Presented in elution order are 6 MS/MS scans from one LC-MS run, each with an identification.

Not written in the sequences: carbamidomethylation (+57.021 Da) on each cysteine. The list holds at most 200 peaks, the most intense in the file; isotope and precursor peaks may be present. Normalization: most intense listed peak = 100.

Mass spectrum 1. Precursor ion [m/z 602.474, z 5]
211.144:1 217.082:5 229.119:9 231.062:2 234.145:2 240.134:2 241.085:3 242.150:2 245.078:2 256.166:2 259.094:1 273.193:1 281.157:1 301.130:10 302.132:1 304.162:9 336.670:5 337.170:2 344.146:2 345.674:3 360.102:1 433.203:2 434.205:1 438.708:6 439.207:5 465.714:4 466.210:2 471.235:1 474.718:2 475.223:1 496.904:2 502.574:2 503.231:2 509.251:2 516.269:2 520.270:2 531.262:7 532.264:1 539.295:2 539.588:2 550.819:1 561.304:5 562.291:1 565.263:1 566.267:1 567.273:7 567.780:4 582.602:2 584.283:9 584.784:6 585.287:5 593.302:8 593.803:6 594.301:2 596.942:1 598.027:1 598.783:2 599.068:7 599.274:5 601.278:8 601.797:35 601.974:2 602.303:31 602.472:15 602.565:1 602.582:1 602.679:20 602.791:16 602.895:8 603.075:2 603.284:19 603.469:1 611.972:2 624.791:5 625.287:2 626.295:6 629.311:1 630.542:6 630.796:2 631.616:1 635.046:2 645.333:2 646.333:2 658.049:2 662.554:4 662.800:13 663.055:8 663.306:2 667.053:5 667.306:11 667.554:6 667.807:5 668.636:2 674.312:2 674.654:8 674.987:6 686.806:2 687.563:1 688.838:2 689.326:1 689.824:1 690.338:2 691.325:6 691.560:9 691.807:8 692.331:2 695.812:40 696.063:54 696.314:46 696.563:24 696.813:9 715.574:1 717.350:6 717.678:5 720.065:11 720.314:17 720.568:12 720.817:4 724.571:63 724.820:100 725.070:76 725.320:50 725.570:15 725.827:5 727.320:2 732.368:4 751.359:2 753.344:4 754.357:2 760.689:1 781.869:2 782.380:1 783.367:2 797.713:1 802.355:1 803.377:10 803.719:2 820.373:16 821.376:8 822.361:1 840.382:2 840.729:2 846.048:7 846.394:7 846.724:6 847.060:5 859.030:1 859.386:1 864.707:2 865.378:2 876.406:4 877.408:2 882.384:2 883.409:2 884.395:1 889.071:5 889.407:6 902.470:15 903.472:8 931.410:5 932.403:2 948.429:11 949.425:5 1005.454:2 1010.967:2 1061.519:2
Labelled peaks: y2 +ER = 304.162; y3 +E = 433.203; y4 +K = 561.304; y4^2+ = 281.157; y5 +E = 690.338; y5^2+ = 345.674; y7 +GE = 876.406; y7^2+ = 438.708; y8 +E = 1005.454; y8^2+ = 503.231; y9^2+ +K = 567.273; y10^2+ +D = 624.791; y11^2+ +K = 688.838; y12^2+ +E = 753.344; y12^3+ = 502.574; y14^2+ +EE = 882.384; y15^3+ +E = 631.616; y16^2+ +K = 1010.967; y16^3+ = 674.312; y20^3+ = 846.048; y21^3+ +E = 889.071; b2 +LD = 229.119; b3 +D = 344.146; b16^3+ = 668.636; b21^3+ = 859.386; y5-18^2+ = 336.670; y6-17 = 802.355; precursor-17^5+ = 599.068; precursor^5+ = 602.472; y5-18^2+ M+1 = 337.170; y3 M+1 = 434.205; y7^2+ M+1 = 439.207; y9^2+ M+1 = 567.780; y10^2+ M+1 = 625.287; y7 M+1 = 877.408; y21^3+ M+1 = 889.407
Top hit: LDDEEEEKKEEEEKDKEGEEKEER
P(correct): 90%
Molecular formula: C121H194N32O57; Theoretical neutral mass: 3007.3266 Da; Organism: Homo sapiens

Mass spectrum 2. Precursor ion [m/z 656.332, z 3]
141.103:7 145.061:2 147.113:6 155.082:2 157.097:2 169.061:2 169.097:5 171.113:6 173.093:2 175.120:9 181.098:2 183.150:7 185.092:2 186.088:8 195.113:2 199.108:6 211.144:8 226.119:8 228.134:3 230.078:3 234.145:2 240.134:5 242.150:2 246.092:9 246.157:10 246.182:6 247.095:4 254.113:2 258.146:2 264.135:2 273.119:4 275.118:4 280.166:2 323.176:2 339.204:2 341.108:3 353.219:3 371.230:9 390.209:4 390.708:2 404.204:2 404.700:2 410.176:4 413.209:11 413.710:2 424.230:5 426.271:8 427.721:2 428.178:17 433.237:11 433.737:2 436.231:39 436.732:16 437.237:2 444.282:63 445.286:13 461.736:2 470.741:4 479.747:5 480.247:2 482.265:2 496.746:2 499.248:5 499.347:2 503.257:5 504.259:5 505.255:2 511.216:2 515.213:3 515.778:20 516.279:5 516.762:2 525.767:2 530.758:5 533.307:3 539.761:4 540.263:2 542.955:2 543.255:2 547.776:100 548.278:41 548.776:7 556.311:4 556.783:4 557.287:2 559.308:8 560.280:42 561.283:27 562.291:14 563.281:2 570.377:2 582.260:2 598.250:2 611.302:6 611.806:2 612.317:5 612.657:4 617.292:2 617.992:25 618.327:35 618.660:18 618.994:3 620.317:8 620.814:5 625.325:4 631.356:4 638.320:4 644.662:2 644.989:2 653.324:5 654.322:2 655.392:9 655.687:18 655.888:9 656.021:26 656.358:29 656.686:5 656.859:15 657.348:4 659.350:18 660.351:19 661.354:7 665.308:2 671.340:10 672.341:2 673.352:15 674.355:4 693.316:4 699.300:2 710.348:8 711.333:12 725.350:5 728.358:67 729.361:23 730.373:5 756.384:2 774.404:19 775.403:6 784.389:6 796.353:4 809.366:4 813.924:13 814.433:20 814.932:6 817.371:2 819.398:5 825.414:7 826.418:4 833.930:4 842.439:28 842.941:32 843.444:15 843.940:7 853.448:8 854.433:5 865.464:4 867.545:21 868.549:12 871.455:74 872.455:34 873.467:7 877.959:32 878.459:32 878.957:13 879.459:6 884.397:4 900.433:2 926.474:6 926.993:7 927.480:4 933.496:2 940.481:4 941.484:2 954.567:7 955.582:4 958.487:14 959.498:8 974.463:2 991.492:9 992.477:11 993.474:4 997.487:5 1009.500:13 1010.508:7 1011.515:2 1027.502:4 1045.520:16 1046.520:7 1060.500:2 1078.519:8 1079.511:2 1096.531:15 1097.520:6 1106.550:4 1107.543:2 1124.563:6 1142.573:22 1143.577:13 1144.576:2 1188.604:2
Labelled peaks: y1 +K = 147.113; y2 +V = 246.182; y4 +PT = 444.282; y5 +D = 559.308; y6 +N = 673.352; y7 +T = 774.404; y8 +P = 871.455; y8^2+ = 436.231; y9 +S = 958.487; y9^2+ = 479.747; y10 +S = 1045.520; y11 +P = 1142.573; y12^2+ +P = 620.317; b2 +KE = 258.146; b3 +L = 371.230; b5 +QG = 556.311; b6 +D = 671.340; b7 +G = 728.358; b8 +P = 825.414; b8^2+ = 413.209; b9^2+ +P = 461.736; b10 +S = 1009.500; b10^2+ = 505.255; b11 +S = 1096.531; y4-18 = 426.271; y7-18 = 756.384; y8-18 = 853.448; y8-17 = 854.433; y8-17^2+ = 427.721; y9-18 = 940.481; y9-18^2+ = 470.741; y10-18 = 1027.502; y11-18 = 1124.563; y11-17^2+ = 563.281; b2-18 = 240.134; b3-18 = 353.219; b4-17 = 482.265; b6-18 = 653.324; b7-18 = 710.348; b7-17 = 711.333; b8-18^2+ = 404.204; b8-17^2+ = 404.700; b10-18 = 991.492; b10-17 = 992.477; b11-18 = 1078.519; b11-18^2+ = 539.761; int. GP = 155.082; int. PS-28 = 157.097; int. PT-28 = 171.113; int. PT-18 = 181.098; int. PS = 185.092; int. QG = 186.088; int. PP = 195.113; int. PT = 199.108; int. ND = 230.078; int. LQ = 242.150; int. PTND = 428.178; b8^2+ M+1 = 413.710; y8^2+ M+1 = 436.732; y8^2+ M+2 = 437.237; y4 M+1 = 445.286; y9^2+ M+1 = 480.247; b11-18^2+ M+1 = 540.263; y12^2+ M+1 = 620.814; b6-18 M+1 = 654.322; b6 M+1 = 672.341; y6 M+1 = 674.355; b7 M+1 = 729.361; y7 M+1 = 775.403; b8 M+1 = 826.418; y8 M+1 = 872.455; y9-18 M+1 = 941.484; y9 M+1 = 959.498; b10-17 M+1 = 993.474; b10 M+1 = 1010.508; b10 M+2 = 1011.515; y10 M+1 = 1046.520; y11 M+1 = 1143.577; y11 M+2 = 1144.576
Top hit: KELQGDGPPSSPTNDPTVK
P(correct): 99%
Molecular formula: C83H135N23O32; Theoretical neutral mass: 1965.9643 Da; Organism: Homo sapiens

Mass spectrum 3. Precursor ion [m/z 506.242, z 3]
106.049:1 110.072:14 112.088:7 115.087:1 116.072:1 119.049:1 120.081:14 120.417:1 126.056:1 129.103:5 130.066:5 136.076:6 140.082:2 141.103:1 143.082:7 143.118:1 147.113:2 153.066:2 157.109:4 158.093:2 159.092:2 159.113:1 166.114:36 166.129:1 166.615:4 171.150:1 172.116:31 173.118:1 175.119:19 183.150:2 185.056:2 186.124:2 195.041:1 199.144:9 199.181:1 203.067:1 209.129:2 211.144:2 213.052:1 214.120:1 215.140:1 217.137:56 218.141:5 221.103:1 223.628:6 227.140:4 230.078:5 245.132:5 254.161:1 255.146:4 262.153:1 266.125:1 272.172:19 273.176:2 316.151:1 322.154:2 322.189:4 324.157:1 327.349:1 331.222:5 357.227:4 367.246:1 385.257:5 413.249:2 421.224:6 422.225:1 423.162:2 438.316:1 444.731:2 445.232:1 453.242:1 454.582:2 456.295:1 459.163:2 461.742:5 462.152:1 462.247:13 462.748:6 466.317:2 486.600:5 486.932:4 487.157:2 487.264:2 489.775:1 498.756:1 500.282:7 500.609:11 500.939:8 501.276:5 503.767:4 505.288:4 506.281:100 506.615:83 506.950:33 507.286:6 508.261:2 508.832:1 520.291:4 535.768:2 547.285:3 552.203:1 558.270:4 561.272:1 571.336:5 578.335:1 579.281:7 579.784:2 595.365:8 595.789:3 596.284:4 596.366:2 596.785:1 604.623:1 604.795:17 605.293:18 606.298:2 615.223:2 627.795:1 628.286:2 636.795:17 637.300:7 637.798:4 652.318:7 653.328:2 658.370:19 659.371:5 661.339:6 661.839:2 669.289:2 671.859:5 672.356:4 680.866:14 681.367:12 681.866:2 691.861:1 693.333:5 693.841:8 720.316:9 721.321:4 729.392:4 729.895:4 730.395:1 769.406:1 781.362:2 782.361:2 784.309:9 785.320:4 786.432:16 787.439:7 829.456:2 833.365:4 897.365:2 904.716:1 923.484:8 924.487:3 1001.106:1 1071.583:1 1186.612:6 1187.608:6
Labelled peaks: y1 +R = 175.119; y2 +P = 272.172; y3 +L = 385.257; y4 +W = 571.336; y5 +S = 658.370; y6 +Q = 786.432; y7 +H = 923.484; y7^2+ = 462.247; y8^2+ +M[Oxidation] = 535.768; y9^2+ +S = 579.281; y10^2+ +D = 636.795; y11^2+ +I = 693.333; b2 +MI = 245.132; y1-18 = 157.109; y1-17 = 158.093; y2-18 = 254.161; y2-17 = 255.146; y3-18 = 367.246; y6-17 = 769.406; y7-18^2+ = 453.242; y8-64^2+ = 503.767; y9-64^2+ = 547.285; y10-64^2+ = 604.795; y10-18^2+ = 627.795; y10-17^2+ = 628.286; y11-64^2+ = 661.339; a2 = 217.137; int. IDS = 316.151; imm. H = 110.072; imm. R-17 = 112.088; imm. W = 159.092; a2 M+1 = 218.141; y2 M+1 = 273.176; y7^2+ M+1 = 462.748; y9^2+ M+1 = 579.784; y10-64^2+ M+1 = 605.293; y10^2+ M+1 = 637.300; y10^2+ M+2 = 637.798; y5 M+1 = 659.371; y11-64^2+ M+1 = 661.839; y6 M+1 = 787.439; y7 M+1 = 924.487
Top hit: MIDSM[Oxidation]HQSWLPR
P(correct): 99%
Molecular formula: C65H101N19O19S2; Theoretical neutral mass: 1515.6963 Da; Organism: Homo sapiens

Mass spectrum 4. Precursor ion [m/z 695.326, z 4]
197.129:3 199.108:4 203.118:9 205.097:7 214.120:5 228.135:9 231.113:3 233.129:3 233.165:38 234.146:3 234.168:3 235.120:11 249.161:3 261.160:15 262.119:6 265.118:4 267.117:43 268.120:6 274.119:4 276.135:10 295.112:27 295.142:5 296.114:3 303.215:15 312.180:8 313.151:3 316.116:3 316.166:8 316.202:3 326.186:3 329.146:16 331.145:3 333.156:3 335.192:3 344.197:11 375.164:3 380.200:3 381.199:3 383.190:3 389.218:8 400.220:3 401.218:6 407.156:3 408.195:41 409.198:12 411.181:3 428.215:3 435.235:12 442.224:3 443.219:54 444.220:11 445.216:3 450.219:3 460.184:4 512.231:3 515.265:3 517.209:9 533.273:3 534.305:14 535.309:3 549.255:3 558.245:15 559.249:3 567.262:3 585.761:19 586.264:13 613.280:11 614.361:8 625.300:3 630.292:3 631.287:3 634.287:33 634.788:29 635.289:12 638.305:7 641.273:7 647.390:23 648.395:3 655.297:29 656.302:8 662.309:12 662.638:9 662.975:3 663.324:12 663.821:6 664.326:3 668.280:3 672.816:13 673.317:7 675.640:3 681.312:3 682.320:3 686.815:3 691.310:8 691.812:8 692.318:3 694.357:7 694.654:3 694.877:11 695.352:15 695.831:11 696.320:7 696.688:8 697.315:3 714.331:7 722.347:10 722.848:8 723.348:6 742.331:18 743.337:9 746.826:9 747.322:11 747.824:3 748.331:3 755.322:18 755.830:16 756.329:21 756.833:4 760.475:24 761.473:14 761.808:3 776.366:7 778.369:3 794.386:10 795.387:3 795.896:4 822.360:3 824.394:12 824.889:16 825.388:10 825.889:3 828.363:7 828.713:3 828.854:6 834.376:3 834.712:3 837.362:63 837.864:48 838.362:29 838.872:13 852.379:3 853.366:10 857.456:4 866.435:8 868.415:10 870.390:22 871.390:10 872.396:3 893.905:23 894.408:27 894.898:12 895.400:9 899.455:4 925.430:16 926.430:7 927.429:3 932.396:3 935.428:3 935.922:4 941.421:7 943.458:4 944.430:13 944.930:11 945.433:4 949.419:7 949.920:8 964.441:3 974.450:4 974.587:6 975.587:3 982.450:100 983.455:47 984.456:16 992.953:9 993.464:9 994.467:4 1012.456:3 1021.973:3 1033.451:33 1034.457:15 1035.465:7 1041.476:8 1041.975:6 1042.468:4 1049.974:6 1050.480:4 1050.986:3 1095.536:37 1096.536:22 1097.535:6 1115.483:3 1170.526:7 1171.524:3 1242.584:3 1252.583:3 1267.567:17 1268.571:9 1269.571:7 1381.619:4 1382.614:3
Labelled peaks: y2 +HR = 312.180; y3 +M = 443.219; y4 +N[Deamidated] = 558.245; y5 +P = 655.297; y6 +S = 742.331; y7 +Q = 870.390; y8 +Y = 1033.451; y9 +H = 1170.526; y9^2+ = 585.761; y10 +P = 1267.567; y10^2+ = 634.287; y11 +N = 1381.619; y11^2+ = 691.310; y13^2+ +YE = 837.362; y14^2+ +L = 893.905; y15^2+ +T = 944.430; y16^2+ +P = 992.953; y16^3+ = 662.309; y17^3+ +G = 681.312; y18^2+ +G = 1049.974; b2 +IF = 261.160; b3 +Q = 389.218; b5 +GS = 533.273; b8 +FGG = 794.386; y7-18 = 852.379; y7-17 = 853.366; y12-18^2+ = 746.826; y12-17^2+ = 747.322; y13-18^2+ = 828.363; y13-17^2+ = 828.854; y15-18^2+ = 935.428; y17-18^2+ = 1012.456; y18-17^2+ = 1041.476; b5-18 = 515.265; b6-17 = 663.324; b8-18 = 776.366; a2 = 233.165; int. PT = 199.108; int. FG = 205.097; int. PH = 235.120; int. FGG = 262.119; int. FQ = 276.135; int. QSP-18 = 295.142; int. QSP = 313.151; int. FQG = 333.156; int. YEN = 407.156; a2 M+1 = 234.168; y3 M+1 = 444.220; y4 M+1 = 559.249; y9^2+ M+1 = 586.264; y10^2+ M+1 = 634.788; y10^2+ M+2 = 635.289; y5 M+1 = 656.302; y16^3+ M+1 = 662.638; y16^3+ M+2 = 662.975; b6-17 M+1 = 664.326; y11^2+ M+1 = 691.812; y11^2+ M+2 = 692.318; y6 M+1 = 743.337; y12-17^2+ M+1 = 747.824; y12-17^2+ M+2 = 748.331; b8 M+1 = 795.387; y13^2+ M+1 = 837.864; y13^2+ M+2 = 838.362; y7 M+1 = 871.390; y7 M+2 = 872.396; y14^2+ M+1 = 894.408; y15-18^2+ M+1 = 935.922; y15^2+ M+1 = 944.930; y15^2+ M+2 = 945.433; y16^2+ M+1 = 993.464; y8 M+1 = 1034.457; y8 M+2 = 1035.465; y18-17^2+ M+1 = 1041.975; y18-17^2+ M+2 = 1042.468; y18^2+ M+1 = 1050.480; y18^2+ M+2 = 1050.986; y9 M+1 = 1171.524; y10 M+1 = 1268.571; y10 M+2 = 1269.571; y11 M+1 = 1382.614
Top hit: IFQGSFGGPTLYENPHYQSPN[Deamidated]MHR
P(correct): 99%
Molecular formula: C125H176N34O37S; Theoretical neutral mass: 2777.2656 Da; Organism: Homo sapiens

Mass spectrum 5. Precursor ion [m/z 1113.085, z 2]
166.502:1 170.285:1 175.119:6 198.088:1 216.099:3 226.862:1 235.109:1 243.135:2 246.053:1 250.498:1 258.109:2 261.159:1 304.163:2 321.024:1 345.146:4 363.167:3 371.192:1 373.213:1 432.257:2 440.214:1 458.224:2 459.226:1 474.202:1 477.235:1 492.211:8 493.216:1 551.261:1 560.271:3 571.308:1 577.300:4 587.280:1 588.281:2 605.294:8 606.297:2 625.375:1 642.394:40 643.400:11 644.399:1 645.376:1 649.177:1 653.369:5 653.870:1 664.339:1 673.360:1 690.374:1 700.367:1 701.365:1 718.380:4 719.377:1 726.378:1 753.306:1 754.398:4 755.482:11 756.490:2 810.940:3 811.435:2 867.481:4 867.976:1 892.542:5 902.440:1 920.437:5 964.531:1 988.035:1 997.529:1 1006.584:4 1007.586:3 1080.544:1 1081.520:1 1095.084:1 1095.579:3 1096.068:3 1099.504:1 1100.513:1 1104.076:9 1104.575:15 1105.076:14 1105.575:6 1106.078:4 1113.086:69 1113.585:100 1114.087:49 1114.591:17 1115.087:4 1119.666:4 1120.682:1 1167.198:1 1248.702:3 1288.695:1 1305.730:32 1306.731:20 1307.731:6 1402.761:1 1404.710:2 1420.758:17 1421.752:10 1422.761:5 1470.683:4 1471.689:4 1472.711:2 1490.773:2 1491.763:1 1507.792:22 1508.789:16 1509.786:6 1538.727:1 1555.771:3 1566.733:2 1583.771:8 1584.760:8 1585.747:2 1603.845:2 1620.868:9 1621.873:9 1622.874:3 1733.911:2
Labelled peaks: y1 +R = 175.119; y2 +E = 304.163; y3 +K = 432.257; y5 +PL = 642.394; y6 +L = 755.482; y7 +H = 892.542; y8 +N = 1006.584; y9 +L = 1119.666; y10 +E = 1248.702; y11 +G = 1305.730; y11^2+ = 653.369; y12 +N[Deamidated] = 1420.758; y13 +S = 1507.792; y13^2+ = 754.398; y14 +L = 1620.868; y14^2+ = 810.940; y15^2+ +L = 867.481; b2 +FS = 235.109; b3 +Q = 363.167; b4 +E = 492.211; b5 +L = 605.294; b6 +L = 718.380; b8 +SN[Deamidated] = 920.437; b13 = 1470.683; b14 +L = 1583.771; y11-17 = 1288.695; y13-17 = 1490.773; y14-17 = 1603.845; b4-18 = 474.202; b5-18 = 587.280; b6-18 = 700.367; b14-17 = 1566.733; a5 = 577.300; a14 = 1555.771; precursor-18^2+ = 1104.076; precursor-17^2+ = 1104.575; precursor^2+ = 1113.086; int. SQ-18 = 198.088; int. SQ = 216.099; int. EL = 243.135; int. QE = 258.109; int. QEL = 371.192; int. SQEL = 458.224; int. SQEL M+1 = 459.226; b4 M+1 = 493.216; b5 M+1 = 606.297; y5 M+1 = 643.400; y5 M+2 = 644.399; y11^2+ M+1 = 653.870; b6 M+1 = 719.377; y6 M+1 = 756.490; y14^2+ M+1 = 811.435; y15^2+ M+1 = 867.976; y8 M+1 = 1007.586; precursor-17^2+ M+1 = 1105.076; precursor-17^2+ M+2 = 1105.575; precursor-17^2+ M+3 = 1106.078; precursor^2+ M+1 = 1113.585; precursor^2+ M+2 = 1114.087; precursor^2+ M+3 = 1114.591; y11 M+1 = 1306.731; y11 M+2 = 1307.731; y12 M+1 = 1421.752; y12 M+2 = 1422.761; b13 M+1 = 1471.689; y13 M+1 = 1508.789; y13 M+2 = 1509.786; y14 M+1 = 1621.873; y14 M+2 = 1622.874
Top hit: FSQELLSN[Deamidated]GELNHLPLKER
P(correct): 99%
Molecular formula: C98H157N27O32; Theoretical neutral mass: 2224.1488 Da; Organism: Homo sapiens

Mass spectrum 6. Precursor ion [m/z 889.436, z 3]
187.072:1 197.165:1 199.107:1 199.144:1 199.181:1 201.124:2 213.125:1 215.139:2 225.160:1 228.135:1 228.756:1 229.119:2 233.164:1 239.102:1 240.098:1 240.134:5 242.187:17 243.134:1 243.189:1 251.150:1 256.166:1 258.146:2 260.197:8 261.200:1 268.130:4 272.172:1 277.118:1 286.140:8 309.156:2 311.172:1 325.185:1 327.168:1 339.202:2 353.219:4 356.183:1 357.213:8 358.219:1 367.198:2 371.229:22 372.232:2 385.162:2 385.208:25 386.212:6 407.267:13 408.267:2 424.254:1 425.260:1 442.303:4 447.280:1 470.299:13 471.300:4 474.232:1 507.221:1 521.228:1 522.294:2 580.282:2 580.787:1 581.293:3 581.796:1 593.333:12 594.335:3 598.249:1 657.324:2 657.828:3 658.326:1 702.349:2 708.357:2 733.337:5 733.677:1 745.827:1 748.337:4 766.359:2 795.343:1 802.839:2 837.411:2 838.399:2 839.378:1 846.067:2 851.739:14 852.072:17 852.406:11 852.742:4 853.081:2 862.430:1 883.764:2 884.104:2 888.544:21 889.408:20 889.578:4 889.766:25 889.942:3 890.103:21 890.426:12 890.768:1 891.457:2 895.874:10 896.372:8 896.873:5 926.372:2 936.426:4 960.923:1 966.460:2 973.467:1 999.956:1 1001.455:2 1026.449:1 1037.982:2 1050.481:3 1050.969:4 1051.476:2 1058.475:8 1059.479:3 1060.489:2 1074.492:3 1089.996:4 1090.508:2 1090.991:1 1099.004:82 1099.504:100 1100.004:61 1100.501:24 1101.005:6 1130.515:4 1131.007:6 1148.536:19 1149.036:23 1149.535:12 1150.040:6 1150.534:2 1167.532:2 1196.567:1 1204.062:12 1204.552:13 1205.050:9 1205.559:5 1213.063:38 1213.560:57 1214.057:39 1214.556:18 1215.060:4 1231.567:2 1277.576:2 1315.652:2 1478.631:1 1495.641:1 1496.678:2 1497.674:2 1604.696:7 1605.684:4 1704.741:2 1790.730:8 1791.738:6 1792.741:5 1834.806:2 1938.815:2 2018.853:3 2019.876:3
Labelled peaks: y2 +LK = 260.197; y3 +F = 407.267; y4 +D = 522.294; y5 +A = 593.333; y6 +D = 708.357; y7 +E = 837.411; y8 +E = 966.460; y12 = 1495.641; y12^2+ = 748.337; y16^2+ = 999.956; y17^2+ +T = 1050.481; y18^2+ +P = 1099.004; y19^2+ +V = 1148.536; y20^2+ +E = 1213.063; y21^3+ +K = 851.739; b2 +IK = 242.187; b3 +E = 371.229; b4 +V = 470.299; b19^2+ = 1130.515; b20^2+ +F = 1204.062; y12-17 = 1478.631; y18-18^2+ = 1089.996; b2-17 = 225.160; b3-18 = 353.219; a4 = 442.303; precursor-17^3+ = 883.764; int. DA = 187.072; int. PT = 199.107; int. EV-28 = 201.124; int. EV = 229.119; int. KE-18 = 240.134; int. KE = 258.146; int. PTQ-18 = 309.156; int. PTQ = 327.168; int. KEV-18 = 339.202; int. KEV = 357.213; int. PTQFLD = 702.349; b2 M+1 = 243.189; y2 M+1 = 261.200; int. KEV M+1 = 358.219; b3 M+1 = 372.232; y3 M+1 = 408.267; b4 M+1 = 471.300; y5 M+1 = 594.335; y21^3+ M+1 = 852.072; y21^3+ M+2 = 852.406; y21^3+ M+3 = 852.742; precursor-17^3+ M+1 = 884.104; y18^2+ M+1 = 1099.504; y18^2+ M+2 = 1100.004; y18^2+ M+3 = 1100.501; y19^2+ M+1 = 1149.036; y19^2+ M+2 = 1149.535; y19^2+ M+3 = 1150.040; y20^2+ M+1 = 1213.560; y20^2+ M+2 = 1214.057; y20^2+ M+3 = 1214.556
Top hit: IKEVPTQFLDRDEEEEDADFLK
P(correct): 99%
Molecular formula: C117H180N28O43; Theoretical neutral mass: 2665.2759 Da; Organism: Homo sapiens

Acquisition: Sample source (organism): Homo sapiens. Conditions of this sample: treatment: SP1 motif DNA; method: label-free; digestion: trypsin and LysC. Proteolysis: trypsin. The fragments were produced by HCD.